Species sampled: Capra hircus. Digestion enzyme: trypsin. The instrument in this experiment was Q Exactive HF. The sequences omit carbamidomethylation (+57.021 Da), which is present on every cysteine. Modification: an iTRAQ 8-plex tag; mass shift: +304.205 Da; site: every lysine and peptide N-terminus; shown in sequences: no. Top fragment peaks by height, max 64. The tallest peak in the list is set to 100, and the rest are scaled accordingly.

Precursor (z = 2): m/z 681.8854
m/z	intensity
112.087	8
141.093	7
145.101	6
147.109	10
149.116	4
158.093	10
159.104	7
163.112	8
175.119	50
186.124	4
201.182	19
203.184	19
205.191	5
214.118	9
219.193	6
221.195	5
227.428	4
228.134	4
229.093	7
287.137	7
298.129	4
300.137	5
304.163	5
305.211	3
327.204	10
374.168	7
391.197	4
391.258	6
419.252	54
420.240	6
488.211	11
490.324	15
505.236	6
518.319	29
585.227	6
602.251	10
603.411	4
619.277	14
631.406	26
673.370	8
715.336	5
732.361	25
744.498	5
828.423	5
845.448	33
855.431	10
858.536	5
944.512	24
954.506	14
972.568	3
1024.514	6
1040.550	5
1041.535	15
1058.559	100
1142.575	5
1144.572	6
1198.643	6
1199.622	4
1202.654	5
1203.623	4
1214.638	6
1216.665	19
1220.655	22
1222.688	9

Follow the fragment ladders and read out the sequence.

The 2+ precursor at m/z 681.8854 corresponds to a neutral mass of 1361.756 Da.

y-ion series, C-terminus onward, starting at 19.018 (water plus a proton):
y1 175.119: +156.101 = R
y2 304.163: +129.044 = E
y3 391.197: +87.034 = S
y4 505.236: +114.039 = N
y5 619.277: +114.041 = N
y6 732.361: +113.084 = L/I
y7 845.448: +113.087 = L/I
y8 944.512: +99.064 = V
Step from the last y ion to MH+: 418.25 = N with the terminal +304.21

b ladder from the N-terminus, baseline proton = 1.007:
b1 419.252: +418.245 = N with the terminal +304.21
b2 518.319: +99.067 = V
b3 631.406: +113.087 = L/I
b4 744.498: +113.092 = L/I
b5 858.536: +114.038 = N
b6 972.568: +114.032 = N
Mass difference, last b ion to MH+ minus H2O: 372.18 = an unassigned stretch

With a calculated mass of 1361.757 Da, NVLLNNSER is the matched peptide. The masses do not tell L from I, so that choice is not read from the ladders.

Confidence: 99%
Peak labels:
419.252: b1
175.119: y1
845.448: y7
518.319: b2
631.406: b3
732.361: y6
944.512: y8
490.324: a2
619.277: y5
488.211: y4-NH3
158.093: y1-NH3
602.251: y5-NH3
112.087: imm(R-NH3)
673.370: p-NH3 2+
229.093: internal NN
287.137: y2-NH3
374.168: y3-NH3
391.258: a1
505.236: y4
858.536: b5
304.163: y2
715.336: y6-NH3
828.423: y7-NH3
744.498: b4
391.197: y3
603.411: a3
228.134: internal LN
972.568: b6
305.211: whole tag